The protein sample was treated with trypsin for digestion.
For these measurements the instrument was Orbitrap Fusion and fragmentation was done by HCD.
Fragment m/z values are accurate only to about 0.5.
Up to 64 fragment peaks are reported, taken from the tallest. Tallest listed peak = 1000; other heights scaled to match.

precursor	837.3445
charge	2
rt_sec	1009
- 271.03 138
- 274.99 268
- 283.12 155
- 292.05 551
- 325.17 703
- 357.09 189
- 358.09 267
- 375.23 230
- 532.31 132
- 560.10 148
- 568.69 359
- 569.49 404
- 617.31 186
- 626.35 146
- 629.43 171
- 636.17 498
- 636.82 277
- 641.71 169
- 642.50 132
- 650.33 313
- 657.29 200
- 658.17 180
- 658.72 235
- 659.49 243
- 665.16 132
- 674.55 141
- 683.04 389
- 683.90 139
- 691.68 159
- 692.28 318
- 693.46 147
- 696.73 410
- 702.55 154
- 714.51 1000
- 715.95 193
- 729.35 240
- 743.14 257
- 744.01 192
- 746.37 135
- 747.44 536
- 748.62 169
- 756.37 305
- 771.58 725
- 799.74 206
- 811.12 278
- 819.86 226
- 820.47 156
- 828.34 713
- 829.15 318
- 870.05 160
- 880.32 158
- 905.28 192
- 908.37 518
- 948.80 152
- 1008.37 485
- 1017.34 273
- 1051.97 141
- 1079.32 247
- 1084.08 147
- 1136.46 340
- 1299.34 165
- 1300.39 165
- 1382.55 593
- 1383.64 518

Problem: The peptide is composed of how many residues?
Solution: Number of residues: 20.

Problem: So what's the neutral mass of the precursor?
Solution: (m/z − 1.00728) × 2 = 1672.674 Da.

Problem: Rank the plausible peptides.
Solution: YQGGGGHGGHGGGGYQGGGG, 0.99

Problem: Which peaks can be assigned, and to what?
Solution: b2-NH3 at 274.99 | b2 at 292.05 | y5-H2O at 357.09 | y5-NH3 at 358.09 | y5 at 375.23 | b14^2 at 568.69 | b15^2 at 650.33 | b7 at 657.29 | y18^2 at 691.68 | b8 or b16^2 at 714.51 | b18^2 or b9 at 771.58 | prec-H2O^2 at 828.34 | b10 at 908.37 | y13 at 1017.34 | b13 at 1079.32 | b14 at 1136.46 | b15 at 1299.34 | b15 iso1 at 1300.39 | y18 at 1382.55 | y18 iso1 at 1383.64

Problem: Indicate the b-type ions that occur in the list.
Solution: b2, b7, b10, b13, b14 and b15.

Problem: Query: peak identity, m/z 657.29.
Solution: You are looking at b7 at m/z 657.29, which corresponds to the first 7 residues (YQGGGGH), charge 1+.